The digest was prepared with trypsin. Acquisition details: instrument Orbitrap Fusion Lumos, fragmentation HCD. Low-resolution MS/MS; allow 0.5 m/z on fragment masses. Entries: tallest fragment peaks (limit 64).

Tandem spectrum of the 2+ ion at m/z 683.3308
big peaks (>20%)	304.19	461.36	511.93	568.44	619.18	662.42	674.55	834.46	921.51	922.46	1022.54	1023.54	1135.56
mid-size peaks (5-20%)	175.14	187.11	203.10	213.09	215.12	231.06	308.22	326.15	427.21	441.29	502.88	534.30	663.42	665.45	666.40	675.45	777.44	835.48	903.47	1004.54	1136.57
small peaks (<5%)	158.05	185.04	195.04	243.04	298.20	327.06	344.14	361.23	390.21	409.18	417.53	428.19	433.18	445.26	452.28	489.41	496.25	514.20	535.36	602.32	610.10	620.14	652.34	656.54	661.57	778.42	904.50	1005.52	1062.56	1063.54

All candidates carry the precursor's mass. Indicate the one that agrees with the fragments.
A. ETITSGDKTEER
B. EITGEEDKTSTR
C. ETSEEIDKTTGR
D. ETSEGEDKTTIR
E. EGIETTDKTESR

A = ETITSGDKTEER.

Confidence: very high, 99%
Explained peaks:
* 158.05 = y1-NH3
* 175.14 = y1
* 203.10 = a2
* 213.09 = b2-H2O
* 231.06 = b2
* 304.19 = y2
* 326.15 = b3-H2O
* 344.14 = b3
* 427.21 = b4-H2O
* 428.19 = b4-H2O isotope
* 433.18 = y3
* 445.26 = b4
* 461.36 = y8^2
* 511.93 = y9^2
* 514.20 = b5-H2O
* 534.30 = y4
* 535.36 = y4 isotope
* 568.44 = y10^2
* 619.18 = y11^2
* 662.42 = y5
* 663.42 = y5 isotope
* 674.55 = precursor-H2O^2
* 777.44 = y6
* 778.42 = y6 isotope
* 834.46 = y7
* 835.48 = y7 isotope
* 903.47 = y8-H2O
* 921.51 = y8
* 922.46 = y8 isotope
* 1004.54 = y9-H2O
* 1022.54 = y9
* 1023.54 = y9 isotope
* 1062.56 = b10
* 1063.54 = b10 isotope
* 1135.56 = y10
* 1136.57 = y10 isotope